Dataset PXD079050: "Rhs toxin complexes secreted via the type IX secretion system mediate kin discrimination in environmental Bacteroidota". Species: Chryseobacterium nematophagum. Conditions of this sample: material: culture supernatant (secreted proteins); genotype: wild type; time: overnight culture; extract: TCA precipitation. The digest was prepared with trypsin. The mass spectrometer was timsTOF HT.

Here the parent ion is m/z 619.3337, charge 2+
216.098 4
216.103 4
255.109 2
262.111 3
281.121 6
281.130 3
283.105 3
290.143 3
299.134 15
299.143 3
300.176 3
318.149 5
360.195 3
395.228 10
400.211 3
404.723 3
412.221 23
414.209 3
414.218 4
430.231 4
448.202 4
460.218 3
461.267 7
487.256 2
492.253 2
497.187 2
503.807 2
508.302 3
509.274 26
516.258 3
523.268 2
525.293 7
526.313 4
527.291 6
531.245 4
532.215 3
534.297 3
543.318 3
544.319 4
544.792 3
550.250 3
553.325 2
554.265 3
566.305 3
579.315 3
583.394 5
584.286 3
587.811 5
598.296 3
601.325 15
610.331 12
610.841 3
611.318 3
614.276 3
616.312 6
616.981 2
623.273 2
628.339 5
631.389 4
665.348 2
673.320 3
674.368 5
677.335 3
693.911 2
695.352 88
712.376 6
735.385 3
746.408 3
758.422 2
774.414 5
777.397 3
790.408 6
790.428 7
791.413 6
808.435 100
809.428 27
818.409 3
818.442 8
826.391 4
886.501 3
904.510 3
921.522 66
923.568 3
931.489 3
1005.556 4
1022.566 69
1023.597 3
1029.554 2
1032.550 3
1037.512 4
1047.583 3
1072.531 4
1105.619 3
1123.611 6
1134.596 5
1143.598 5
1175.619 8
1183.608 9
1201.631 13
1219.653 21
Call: NTTILWNFTK - very high
Calculated mass: 1236.6503 Da
Precursor error: +2.1 ppm
Intensity explained: 58%
Order not shown by the fragments: F8-K10
Matched peaks: 216.10 -> b(2), 299.13 -> b(3)-H2O, 395.23 -> y(3), 404.72 -> y(6) 2+, 412.22 -> b(4)-H2O, 430.23 -> b(4), 448.20 -> int WNF, 461.27 -> y(7) 2+, 492.25 -> y(4)-NH3, 509.27 -> y(4), 543.32 -> b(5), 610.33 -> precursor-H2O 2+, 677.34 -> y(5)-H2O, 695.35 -> y(5), 712.38 -> b(6)-NH3, 790.43 -> y(6)-H2O, 791.41 -> y(6)-NH3, 808.44 -> y(6), 904.51 -> y(7)-NH3, 921.52 -> y(7), 1005.56 -> y(8)-NH3, 1022.57 -> y(8), 1105.62 -> y(9)-H2O, 1123.61 -> y(9)